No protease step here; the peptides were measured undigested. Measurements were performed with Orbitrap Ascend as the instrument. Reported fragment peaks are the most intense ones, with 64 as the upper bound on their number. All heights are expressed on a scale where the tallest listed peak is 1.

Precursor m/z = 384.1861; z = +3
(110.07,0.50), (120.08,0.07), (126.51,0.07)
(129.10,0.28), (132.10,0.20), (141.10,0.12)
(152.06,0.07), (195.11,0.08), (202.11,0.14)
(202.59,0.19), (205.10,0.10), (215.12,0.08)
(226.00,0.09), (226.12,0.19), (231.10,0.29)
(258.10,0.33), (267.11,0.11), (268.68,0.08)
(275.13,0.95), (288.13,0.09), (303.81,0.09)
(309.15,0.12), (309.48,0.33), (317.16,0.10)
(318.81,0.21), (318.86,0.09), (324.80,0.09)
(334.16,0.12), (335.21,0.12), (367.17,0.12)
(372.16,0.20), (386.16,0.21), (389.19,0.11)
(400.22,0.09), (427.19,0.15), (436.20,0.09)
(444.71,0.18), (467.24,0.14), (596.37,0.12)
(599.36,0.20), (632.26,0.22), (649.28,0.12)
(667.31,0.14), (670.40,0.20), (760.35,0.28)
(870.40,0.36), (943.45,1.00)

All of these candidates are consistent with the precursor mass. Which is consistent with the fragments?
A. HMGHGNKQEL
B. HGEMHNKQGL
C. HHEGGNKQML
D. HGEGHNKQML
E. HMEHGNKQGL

It's C: HHEGGNKQML. Matches (b and y ions) = 1 for A, 1 for B, 7 for C, 4 for D and 1 for E.

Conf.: firm
Annotation: 132.10 = y(1) | 275.13 = b(2) | 202.59 = b(3)++ | 231.10 = b(4)++ | 632.26 = b(6) | 760.35 = b(7) | 444.71 = b(8)++ | 386.16 = b(3)-H2O | 372.16 = b(7)-NH3++ | 870.40 = b(8)-H2O | 436.20 = b(8)-NH3++ | 110.07 = imm H